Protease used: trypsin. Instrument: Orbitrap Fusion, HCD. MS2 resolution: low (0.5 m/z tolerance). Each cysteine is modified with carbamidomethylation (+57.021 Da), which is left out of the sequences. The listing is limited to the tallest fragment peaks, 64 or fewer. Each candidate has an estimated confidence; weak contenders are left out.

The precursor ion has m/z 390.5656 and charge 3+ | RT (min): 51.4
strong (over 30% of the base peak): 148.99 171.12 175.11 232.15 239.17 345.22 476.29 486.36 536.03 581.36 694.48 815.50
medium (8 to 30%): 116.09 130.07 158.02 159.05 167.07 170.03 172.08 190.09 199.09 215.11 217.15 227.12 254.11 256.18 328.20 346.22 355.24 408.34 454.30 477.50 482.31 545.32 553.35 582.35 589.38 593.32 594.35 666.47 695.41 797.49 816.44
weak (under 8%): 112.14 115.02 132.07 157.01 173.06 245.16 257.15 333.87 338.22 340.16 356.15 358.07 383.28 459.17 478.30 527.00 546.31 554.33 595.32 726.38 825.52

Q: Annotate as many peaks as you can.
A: 175.11 y1 +R, 232.15 y2 +G, 345.22 y3 +L, 476.29 y4 +M, 589.38 y5 +L, 815.50 y7 +PE, 408.34 y7 2+, 486.36 y8 2+ +R, 536.03 y9 2+ +V, 199.09 b2 +VV, 355.24 b3 +R, 581.36 b5 +PE, 694.48 b6 +L, 825.52 b7 +M, 215.11 y2-NH3, 328.20 y3-NH3, 459.17 y4-NH3, 527.00 y9-H2O 2+, 338.22 b3-NH3, 171.12 a2, 797.49 y7-H2O or a7, 356.15 b3 isotope, 582.35 b5 isotope, 695.41 b6 isotope, 816.44 y7 isotope

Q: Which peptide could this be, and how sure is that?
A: VVRPELMLGR (99%)

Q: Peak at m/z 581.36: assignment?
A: m/z 581.36 is b5: the first 5 residues (VVRPE), charge 1+.